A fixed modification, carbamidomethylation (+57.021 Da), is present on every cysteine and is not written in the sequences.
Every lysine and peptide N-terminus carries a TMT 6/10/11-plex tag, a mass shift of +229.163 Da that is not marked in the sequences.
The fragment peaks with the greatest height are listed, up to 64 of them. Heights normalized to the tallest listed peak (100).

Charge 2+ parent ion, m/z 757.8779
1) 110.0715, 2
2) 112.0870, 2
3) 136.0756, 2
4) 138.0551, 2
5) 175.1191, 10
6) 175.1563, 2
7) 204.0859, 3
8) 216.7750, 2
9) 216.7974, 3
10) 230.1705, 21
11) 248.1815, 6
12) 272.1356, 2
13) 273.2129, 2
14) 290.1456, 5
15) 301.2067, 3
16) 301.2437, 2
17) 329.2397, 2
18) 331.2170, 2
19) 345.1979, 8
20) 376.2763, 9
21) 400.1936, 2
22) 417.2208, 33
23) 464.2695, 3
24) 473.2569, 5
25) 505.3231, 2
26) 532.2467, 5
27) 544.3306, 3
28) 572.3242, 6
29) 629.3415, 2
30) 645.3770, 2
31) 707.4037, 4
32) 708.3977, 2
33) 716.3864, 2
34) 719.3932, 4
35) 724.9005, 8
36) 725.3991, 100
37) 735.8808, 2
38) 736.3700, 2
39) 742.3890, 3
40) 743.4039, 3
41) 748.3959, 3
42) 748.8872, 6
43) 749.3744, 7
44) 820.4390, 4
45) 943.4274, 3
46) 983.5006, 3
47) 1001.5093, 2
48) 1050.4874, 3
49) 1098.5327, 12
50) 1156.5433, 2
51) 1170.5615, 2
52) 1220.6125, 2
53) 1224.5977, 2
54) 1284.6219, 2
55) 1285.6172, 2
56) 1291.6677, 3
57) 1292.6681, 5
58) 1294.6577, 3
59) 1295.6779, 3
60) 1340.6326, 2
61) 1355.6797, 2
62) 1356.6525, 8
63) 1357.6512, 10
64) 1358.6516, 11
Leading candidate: DQVFTYN(+0.98)GANR
Reliability: very high
Mods: deamidation on N7
Calculated monoisotopic mass: 1513.7364 Da
Precursor mass error: +3.2 ppm
Share of listed intensity explained: 34%
Bonds covered: 8 of 10
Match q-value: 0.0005
Precursor neutral mass: 1513.741 Da
Marked peaks:
m/z 112.0870: imm R-17
m/z 136.0756: imm Y
m/z 175.1191: y1
m/z 230.1705: whole tag
m/z 272.1356: y2-17
m/z 345.1979: b1
m/z 400.1936: y4-17
m/z 417.2208: y4
m/z 473.2569: b2
m/z 532.2467: y5
m/z 544.3306: a3
m/z 572.3242: b3
m/z 719.3932: b4
m/z 820.4390: b5
m/z 943.4274: y8
m/z 983.5006: b6
m/z 1098.5327: b7
m/z 1170.5615: y10
m/z 1340.6326: b10

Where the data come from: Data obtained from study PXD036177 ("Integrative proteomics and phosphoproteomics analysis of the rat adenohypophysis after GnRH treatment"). The biological source of the sample is Rattus norvegicus. Experimental condition: material: adenohypophysis; multiplexed conditions: negative control and GnRH (gonadorelin) treated. Cleavage enzyme: trypsin. The instrument was Q Exactive HF, and the fragmentation method was HCD.